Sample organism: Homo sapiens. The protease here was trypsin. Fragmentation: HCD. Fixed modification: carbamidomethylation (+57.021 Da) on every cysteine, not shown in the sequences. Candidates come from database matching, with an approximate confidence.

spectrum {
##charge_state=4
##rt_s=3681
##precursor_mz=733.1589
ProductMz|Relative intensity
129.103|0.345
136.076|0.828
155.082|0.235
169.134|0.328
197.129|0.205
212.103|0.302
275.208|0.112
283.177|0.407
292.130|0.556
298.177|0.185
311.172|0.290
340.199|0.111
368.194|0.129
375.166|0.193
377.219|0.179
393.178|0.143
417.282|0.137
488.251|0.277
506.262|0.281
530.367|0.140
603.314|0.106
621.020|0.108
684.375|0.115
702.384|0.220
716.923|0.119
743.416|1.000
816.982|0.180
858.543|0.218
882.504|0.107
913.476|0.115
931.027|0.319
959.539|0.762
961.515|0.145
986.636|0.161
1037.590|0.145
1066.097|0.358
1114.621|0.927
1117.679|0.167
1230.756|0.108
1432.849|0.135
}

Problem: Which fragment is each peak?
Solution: 743.416 y22+++, 1114.621 y22++, 136.076 immonium Y, 959.539 y18++, 292.130 b3+, 1066.097 y21++, 129.103 y1-H2O+, 169.134 int PV-CO, 931.027 y17++, 212.103 int PGG, 311.172 int VPGG, 506.262 b5+, 488.251 b5-H2O+, 155.082 int PG, 702.384 b7+, 858.543 y8+, 197.129 int PV, 298.177 int TPV, 816.982 y15++, 1117.679 y10+, 986.636 y9+, 1037.590 y20++, 530.367 y5+, 417.282 y4+, 1432.849 y13+, 368.194 int PGGVG, 716.923 y13++, 684.375 b7-H2O+, 913.476 b10+, 275.208 y2+, 621.020 y17+++, 1230.756 y11+, 882.504 y16++, 603.314 b6+

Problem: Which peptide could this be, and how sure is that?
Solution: AGYITPVPGGVGPMTVAMLMKNTIIAAKK (confidence 95%); AGYTIPVPGGVGPMTVAMLMKNTIIAAKK (confidence 5%)
These differ by one swap of neighbours.